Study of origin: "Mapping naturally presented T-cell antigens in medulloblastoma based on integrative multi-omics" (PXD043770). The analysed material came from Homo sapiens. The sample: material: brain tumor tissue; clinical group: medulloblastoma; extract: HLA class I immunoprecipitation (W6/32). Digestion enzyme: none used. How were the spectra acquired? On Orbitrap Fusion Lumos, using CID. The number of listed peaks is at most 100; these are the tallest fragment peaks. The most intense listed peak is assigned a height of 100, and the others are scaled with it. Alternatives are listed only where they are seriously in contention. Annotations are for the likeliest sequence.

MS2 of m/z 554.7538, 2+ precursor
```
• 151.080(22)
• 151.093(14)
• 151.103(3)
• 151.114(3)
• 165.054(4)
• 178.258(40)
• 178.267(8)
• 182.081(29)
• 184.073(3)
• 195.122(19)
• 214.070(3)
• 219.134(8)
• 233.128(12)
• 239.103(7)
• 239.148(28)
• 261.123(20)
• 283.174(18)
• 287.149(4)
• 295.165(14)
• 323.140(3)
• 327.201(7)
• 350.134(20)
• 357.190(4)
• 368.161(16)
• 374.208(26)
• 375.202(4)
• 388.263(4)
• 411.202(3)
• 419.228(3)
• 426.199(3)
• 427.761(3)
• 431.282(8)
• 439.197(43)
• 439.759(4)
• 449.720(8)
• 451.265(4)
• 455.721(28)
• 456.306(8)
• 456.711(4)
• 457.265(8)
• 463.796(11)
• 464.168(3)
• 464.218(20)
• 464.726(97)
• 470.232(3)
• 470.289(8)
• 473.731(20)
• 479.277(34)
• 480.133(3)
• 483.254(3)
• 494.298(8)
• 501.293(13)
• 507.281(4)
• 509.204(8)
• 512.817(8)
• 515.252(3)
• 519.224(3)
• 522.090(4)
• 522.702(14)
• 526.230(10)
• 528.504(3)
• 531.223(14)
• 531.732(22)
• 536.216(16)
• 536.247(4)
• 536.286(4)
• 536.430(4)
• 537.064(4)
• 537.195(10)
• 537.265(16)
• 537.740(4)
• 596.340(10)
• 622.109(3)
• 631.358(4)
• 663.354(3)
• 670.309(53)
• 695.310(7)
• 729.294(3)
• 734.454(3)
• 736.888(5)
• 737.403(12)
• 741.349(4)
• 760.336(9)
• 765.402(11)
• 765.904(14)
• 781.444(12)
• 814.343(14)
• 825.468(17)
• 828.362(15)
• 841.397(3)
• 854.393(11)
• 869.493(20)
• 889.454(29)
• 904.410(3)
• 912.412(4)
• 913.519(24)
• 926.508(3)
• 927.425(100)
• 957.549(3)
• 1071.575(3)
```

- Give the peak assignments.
  182.081 → y1+
295.165 → y2+
350.134 → internal YAD
368.161 → b3+
374.208 → internal PYL
411.202 → a4+
439.197 → b4+
536.216 → b5-H2O+
670.309 → y5+
741.349 → y6+
814.343 → b7+
904.410 → y7+
927.425 → b8+

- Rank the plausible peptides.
  GFYADPYLY
Match confidence: high

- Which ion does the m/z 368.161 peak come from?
  m/z 368.161 represents b3+, namely the first 3 residues (GFY), charge 1+.

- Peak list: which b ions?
  b3, b4, b7 and b8.

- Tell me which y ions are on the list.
  y1, y2, y5, y6 and y7.